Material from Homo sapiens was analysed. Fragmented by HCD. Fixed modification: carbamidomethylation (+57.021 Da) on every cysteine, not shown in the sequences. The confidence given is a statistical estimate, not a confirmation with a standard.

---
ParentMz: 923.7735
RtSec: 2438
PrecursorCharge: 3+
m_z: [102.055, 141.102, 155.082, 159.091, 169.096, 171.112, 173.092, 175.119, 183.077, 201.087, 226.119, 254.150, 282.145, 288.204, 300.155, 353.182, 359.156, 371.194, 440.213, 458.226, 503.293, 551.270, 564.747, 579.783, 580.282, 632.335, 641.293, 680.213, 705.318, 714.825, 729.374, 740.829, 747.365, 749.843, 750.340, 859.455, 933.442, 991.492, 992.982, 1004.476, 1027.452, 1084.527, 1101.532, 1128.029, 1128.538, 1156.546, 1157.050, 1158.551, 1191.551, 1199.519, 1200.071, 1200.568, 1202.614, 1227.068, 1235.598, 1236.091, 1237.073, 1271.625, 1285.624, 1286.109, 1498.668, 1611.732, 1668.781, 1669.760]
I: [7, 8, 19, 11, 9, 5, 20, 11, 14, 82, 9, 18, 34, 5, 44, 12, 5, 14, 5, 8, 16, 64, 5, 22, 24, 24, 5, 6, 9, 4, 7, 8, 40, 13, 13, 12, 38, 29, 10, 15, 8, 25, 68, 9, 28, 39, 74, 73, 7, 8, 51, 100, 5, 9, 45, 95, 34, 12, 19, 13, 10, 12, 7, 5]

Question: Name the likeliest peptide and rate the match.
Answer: EAVASGSGEPREEAGALGPAWDESQLR (prob. 0.99)

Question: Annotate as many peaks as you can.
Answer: a1 at 102.055; int(PA-CO) at 141.102; int(GP) at 155.082; W immonium at 159.091; int(PA) at 169.096; int(AV) at 171.112; a2 at 173.092; y1 at 175.119; b2-H2O at 183.077; b2 at 201.087; int(GPA) at 226.119; b3-H2O at 282.145; y2 at 288.204; b3 at 300.155; b4-H2O at 353.182; b4 at 371.194; b5-H2O at 440.213; b5 at 458.226; y4 at 503.293; y9^2+ at 551.270; y10^2+ at 579.783; y10^2+ isotope at 580.282; y5 at 632.335; b8-H2O at 641.293; b15-H2O^2+ at 705.318; b16-H2O^2+ at 740.829; y6 at 747.365; b16^2+ at 749.843; b16^2+ isotope at 750.340; y7 at 933.442; y18^2+ at 991.492; y8 at 1004.476; y20^2+ at 1084.527; y9 at 1101.532; y21^2+ at 1128.029; y22^2+ at 1156.546; y22^2+ isotope at 1157.050; y10 at 1158.551; y23-NH3^2+ at 1191.551; y23^2+ at 1200.071; y23^2+ isotope at 1200.568; y24-NH3^2+ at 1227.068; y24^2+ at 1235.598; y24^2+ isotope at 1236.091; y11 at 1271.625; b16 at 1498.668; b18 at 1668.781

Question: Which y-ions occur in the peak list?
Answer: y1, y2, y4, y5, y6, y7, y8, y9, y10, y11, y18, y20, y21, y22, y23 and y24.

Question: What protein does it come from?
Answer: Hypoxia-inducible factor 1-alpha inhibitor (HIF1AN, Q9NWT6), residues 7 to 33.

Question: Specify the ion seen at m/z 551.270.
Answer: Peak m/z 551.270 -> y9^2+: the last 9 residues (PAWDESQLR), charge 2+.

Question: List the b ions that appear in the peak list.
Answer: b2, b3, b4, b5, b16 and b18.